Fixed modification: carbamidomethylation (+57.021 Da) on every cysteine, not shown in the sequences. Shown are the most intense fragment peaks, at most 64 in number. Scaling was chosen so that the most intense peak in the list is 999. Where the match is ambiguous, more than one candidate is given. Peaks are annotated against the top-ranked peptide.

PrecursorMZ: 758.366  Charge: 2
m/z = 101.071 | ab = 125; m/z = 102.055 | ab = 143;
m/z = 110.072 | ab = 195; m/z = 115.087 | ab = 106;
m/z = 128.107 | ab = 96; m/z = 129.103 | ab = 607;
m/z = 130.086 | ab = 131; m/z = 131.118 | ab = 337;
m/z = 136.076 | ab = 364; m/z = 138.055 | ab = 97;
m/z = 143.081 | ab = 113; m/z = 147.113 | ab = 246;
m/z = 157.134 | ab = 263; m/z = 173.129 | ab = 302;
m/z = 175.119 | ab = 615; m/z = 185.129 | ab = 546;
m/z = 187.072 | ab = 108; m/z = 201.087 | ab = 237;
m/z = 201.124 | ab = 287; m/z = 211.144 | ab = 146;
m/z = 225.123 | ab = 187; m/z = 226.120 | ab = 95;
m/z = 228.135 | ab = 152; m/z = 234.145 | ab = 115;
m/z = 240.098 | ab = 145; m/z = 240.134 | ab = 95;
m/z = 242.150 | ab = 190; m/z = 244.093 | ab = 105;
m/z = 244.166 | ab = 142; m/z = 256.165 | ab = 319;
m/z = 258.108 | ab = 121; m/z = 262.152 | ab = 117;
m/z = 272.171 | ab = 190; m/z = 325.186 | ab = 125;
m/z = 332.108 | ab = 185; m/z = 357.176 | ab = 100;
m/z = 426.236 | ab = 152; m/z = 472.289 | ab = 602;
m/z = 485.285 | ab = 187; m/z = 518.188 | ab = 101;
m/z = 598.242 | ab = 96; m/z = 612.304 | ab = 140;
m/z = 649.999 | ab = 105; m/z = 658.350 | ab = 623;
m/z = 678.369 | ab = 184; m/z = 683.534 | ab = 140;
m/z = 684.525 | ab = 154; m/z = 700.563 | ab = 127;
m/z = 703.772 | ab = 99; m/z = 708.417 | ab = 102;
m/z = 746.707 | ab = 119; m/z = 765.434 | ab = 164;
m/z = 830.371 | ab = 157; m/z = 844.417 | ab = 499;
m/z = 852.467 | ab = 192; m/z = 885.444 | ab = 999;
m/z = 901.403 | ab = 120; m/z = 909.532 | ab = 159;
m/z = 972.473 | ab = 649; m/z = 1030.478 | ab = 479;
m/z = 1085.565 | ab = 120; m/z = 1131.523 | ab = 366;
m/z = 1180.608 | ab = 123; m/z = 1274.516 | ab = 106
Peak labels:
175.119: y1 +R
485.285: y5
885.444: y9
972.473: y10 +S
1085.565: y11 +I
201.124: b2 +VT
173.129: a2
332.108: int(TN[Deamidated]D)
102.055: immonium E
Putative peptide: VTN[Deamidated]DISPESSPGVGR (confidence 0.75)
Observed mass: 1514.717 Da

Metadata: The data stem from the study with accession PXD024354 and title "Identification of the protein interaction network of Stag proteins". The sample was sourced from Homo sapiens. The study maps chromatin-bound STAG1 (SA1) interaction partners in HCT116 cells with and without acute auxin-induced RAD21 (cohesin) degradation. SA1 immunoprecipitations from untreated, auxin-treated, control siRNA and SA1 siRNA cells, plus IgG mock pulldowns, were compared by label-free quantification in three biological replicates. Recorded for this sample: strain: HCT116 RAD21-mAID-mClover OsTIR1; material: chromatin-bound protein immunoprecipitate. Proteolytic enzyme: trypsin. Instrument | Q Exactive. Charge deconvolution was applied to those fragments whose charge was readable.